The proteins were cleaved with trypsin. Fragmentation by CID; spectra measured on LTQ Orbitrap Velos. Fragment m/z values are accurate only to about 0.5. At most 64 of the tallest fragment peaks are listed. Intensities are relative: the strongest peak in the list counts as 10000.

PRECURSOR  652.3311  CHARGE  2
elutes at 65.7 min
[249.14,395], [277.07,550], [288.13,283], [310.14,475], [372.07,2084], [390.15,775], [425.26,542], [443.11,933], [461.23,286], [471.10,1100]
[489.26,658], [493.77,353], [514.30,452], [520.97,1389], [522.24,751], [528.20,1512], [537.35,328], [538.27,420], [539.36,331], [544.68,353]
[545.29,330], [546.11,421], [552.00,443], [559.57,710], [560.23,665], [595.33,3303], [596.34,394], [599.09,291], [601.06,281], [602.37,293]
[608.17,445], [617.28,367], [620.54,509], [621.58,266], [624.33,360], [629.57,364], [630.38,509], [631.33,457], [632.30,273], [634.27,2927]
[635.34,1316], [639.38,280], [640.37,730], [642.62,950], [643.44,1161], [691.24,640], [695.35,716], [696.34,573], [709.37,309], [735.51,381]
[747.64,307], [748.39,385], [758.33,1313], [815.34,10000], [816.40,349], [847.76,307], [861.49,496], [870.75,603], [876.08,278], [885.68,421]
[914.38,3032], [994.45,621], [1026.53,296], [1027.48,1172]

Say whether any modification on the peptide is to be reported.
Negative.

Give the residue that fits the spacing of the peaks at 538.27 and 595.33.
The gap comes to 57.06. The residue that fits is glycine (G), residue mass 57.02.

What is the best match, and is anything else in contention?
1. EFLVGYGLDYK, probability 99%

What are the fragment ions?
249.14 [a2] | 277.07 [b2] | 310.14 [y2] | 372.07 [b3-H2O] | 390.15 [b3] | 425.26 [y3] | 461.23 [a4] | 471.10 [b4-H2O] | 489.26 [b4] | 528.20 [b5-H2O] | 538.27 [y4] | 595.33 [y5] | 596.34 [y5 isotope] | 643.44 [prec-H2O(2+)] | 691.24 [b6-H2O] | 709.37 [b6] | 748.39 [b7-H2O] | 758.33 [y6] | 815.34 [y7] | 816.40 [y7 isotope] | 861.49 [b8-H2O] | 914.38 [y8] | 994.45 [b9] | 1027.48 [y9]

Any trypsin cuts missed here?
Zero.